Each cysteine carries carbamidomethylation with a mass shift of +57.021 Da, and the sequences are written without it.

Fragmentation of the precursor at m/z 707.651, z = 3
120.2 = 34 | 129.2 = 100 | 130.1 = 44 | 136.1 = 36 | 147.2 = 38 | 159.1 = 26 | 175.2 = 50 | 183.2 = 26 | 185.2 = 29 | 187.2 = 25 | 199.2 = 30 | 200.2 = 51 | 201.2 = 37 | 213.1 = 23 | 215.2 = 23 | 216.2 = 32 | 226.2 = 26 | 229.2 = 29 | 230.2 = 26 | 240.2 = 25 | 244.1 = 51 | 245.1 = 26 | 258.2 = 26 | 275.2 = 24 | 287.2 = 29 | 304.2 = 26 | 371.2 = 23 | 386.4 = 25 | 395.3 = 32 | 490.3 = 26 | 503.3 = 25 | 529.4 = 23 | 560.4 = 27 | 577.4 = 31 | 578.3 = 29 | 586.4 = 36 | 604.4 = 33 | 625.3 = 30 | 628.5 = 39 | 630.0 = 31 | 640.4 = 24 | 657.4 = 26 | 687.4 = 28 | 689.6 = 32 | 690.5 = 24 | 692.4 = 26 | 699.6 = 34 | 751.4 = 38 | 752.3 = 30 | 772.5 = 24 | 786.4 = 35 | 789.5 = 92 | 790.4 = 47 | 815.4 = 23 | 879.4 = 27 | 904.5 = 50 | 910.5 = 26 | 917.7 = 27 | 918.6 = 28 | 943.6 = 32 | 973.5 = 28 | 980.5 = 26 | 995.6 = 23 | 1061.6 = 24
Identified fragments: 129.2 [y1-H2O], 147.2 [y1], 216.2 [a2], 226.2 [b2-H2O], 244.1 [b2], 258.2 [y2-NH3], 275.2 [y2], 395.3 [y7²⁺], 490.3 [y4], 560.4 [y5-NH3], 577.4 [y5], 586.4 [b5], 640.4 [b6-NH3], 657.4 [b6], 692.4 [y6], 789.5 [y7], 790.4 [y7 isotope], 904.5 [y8], 973.5 [b9-H2O]
Peptide: NEINDACSSLLDPDSSQQK
Certainty: 0.99
Elemental formula: C84H137N25O37S | Bonds covered: 10 of 18 | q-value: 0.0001 | From protein: Talin (A0A913YQ65) | Protein positions: 1494-1512 | Protein's organism: Exaiptasia diaphana | Observed mass: 2119.931 Da | Residues whose order the peaks leave open: N1-E2, I3-D5, C7-L11, S16-Q17

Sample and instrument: The sample was sourced from Exaiptasia diaphana. Host fraction separated from symbionts by centrifugation, freeze-dried; proteins from metabolite-extraction pellet by filter-aided prep (SDC, reduction, alkylation, trypsin), C18 desalting; nanoLC C18 gradient, Orbitrap Fusion Lumos DDA top-20 HCD, ion-trap MS2. Sample conditions: material: host tissue fraction (symbionts removed). Digestion enzyme: trypsin. The instrument in this experiment was Orbitrap Fusion Lumos; ions were fragmented by HCD. Fragments were measured at unit resolution, so match them within 0.5 m/z.